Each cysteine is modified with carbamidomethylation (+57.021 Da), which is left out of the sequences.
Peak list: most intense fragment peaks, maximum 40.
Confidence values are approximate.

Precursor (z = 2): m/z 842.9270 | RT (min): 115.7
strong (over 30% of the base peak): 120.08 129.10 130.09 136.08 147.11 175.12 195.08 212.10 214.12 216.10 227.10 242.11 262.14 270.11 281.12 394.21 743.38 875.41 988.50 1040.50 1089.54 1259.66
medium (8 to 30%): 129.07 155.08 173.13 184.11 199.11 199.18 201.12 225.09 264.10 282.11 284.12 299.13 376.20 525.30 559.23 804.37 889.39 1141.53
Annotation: y1 +R 175.12 | y6 804.37 | y7 +A 875.41 | y8 +L 988.50 | y9 +T 1089.54 | y11 +GL 1259.66 | y13^2 +PE 743.38 | b2 +GA 129.07
Top hit: GAAPEGLTLAEEEELR
Conf.: secure, 99%
Mods: none
Formula: C71H117N19O28
Theoretical neutral mass: 1683.8315 Da
Share of listed intensity explained: 19%
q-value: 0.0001
Protein: TPD52 like 2 (TPD52L2, A0A674GJN1)
Protein's organism: Taeniopygia guttata
Order taken from the database: G1-A2, P4-E5, G6-L7, E11-L15

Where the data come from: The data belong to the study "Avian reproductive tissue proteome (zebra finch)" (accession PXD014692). The origin of the sample is Taeniopygia guttata. The study characterises the germline-restricted chromosome (GRC) of the zebra finch and tests whether GRC-linked gene paralogs are translated. Testes from seven males and ovaries from two females were analysed by gel-fractionated shotgun proteomics, searching for peptides specific to GRC-linked versus autosomal paralogs. The sample: run type: fraction series; extract: RIPA buffer protein extract, SDS-PAGE in-gel tryptic digest. Cleaved with trypsin. Fragmentation: HCD; instrument: Q Exactive.